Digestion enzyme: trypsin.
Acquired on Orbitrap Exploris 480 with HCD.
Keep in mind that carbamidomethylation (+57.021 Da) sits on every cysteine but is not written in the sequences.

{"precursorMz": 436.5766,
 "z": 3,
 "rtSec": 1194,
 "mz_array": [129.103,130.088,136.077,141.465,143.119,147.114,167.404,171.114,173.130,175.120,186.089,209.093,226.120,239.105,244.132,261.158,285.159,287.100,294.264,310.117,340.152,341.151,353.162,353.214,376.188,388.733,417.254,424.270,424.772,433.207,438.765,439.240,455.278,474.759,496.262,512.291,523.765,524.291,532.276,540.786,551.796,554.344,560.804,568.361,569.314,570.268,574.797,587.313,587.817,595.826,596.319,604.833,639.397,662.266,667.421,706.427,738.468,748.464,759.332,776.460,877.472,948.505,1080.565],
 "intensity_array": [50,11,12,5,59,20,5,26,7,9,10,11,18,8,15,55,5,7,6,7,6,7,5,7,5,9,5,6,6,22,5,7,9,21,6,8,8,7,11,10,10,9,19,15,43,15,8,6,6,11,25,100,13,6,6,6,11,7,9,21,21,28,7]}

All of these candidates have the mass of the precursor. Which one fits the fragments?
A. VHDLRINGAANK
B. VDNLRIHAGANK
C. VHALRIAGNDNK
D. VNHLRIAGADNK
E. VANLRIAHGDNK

E; VANLRIAHGDNK. Count of matched b and y ions: 4 for A, 4 for B, 5 for C, 5 for D and 13 for E.

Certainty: 0.99
Labelled peaks: {"147.114": "y1", "261.158": "y2", "376.188": "y3", "433.207": "y4", "570.268": "y5", "512.291": "y9 2+", "569.314": "y10 2+", "604.833": "y11 2+", "171.114": "b2", "285.159": "b3", "554.344": "b5", "738.468": "b7", "524.291": "b10 2+", "129.103": "y1-H2O", "130.088": "y1-NH3", "244.132": "y2-NH3", "560.804": "y10-NH3 2+", "595.826": "y11-H2O 2+", "596.319": "y11-NH3 2+", "143.119": "a2", "186.089": "AN internal", "287.100": "GDN internal", "310.117": "HGD internal", "455.278": "ANLR internal"}